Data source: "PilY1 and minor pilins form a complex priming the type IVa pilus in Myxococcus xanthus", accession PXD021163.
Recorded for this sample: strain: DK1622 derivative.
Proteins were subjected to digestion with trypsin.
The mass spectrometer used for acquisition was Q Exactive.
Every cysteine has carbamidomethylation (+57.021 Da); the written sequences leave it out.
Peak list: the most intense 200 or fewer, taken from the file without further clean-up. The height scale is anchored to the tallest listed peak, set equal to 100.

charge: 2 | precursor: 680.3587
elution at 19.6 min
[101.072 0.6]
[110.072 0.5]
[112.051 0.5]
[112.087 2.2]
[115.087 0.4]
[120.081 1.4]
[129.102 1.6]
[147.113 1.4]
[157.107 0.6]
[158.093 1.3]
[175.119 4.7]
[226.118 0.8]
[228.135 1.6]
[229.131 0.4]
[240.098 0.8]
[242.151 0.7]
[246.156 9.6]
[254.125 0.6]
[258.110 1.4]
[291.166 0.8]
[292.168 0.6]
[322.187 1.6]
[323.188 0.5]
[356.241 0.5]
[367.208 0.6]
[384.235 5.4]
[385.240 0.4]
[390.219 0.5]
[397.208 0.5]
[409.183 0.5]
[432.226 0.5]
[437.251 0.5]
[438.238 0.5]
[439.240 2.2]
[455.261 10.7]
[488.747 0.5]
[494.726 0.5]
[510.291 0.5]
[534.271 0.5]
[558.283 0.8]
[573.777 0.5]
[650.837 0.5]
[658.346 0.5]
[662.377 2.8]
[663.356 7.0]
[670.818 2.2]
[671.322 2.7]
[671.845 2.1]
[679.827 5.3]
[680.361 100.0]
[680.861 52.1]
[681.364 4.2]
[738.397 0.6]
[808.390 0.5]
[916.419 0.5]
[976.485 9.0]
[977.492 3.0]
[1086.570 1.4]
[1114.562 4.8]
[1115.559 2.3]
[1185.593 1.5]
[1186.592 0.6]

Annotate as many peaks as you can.
680.361 prec^2+ | 680.861 prec^2+ iso1 | 246.156 y2 | 976.485 y9 | 384.235 b3 | 1114.562 b10 | 175.119 y1 | 681.364 prec^2+ iso2 | 977.492 y9 iso1 | 1115.559 b10 iso1 | 112.087 R-NH3 immonium | 439.240 internal NRPA | 671.845 prec-NH3^2+ | 228.135 b2 | 1185.593 b11 | 258.110 internal GEA | 120.081 F immonium | 1086.570 a10 | 158.093 y1-NH3 | 240.098 internal GEA-H2O | 558.283 y10-NH3^2+ | 1186.592 b11 iso1 | 101.072 Q immonium | 157.107 y1-H2O | 367.208 b3-NH3 | 488.747 y9^2+ | 808.390 y7 | 356.241 a3 | 385.240 b3 iso1 | 229.131 y2-NH3

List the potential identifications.
LNRPATFQGEAR, very strong, 99%

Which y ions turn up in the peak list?
y1, y2, y7 and y9.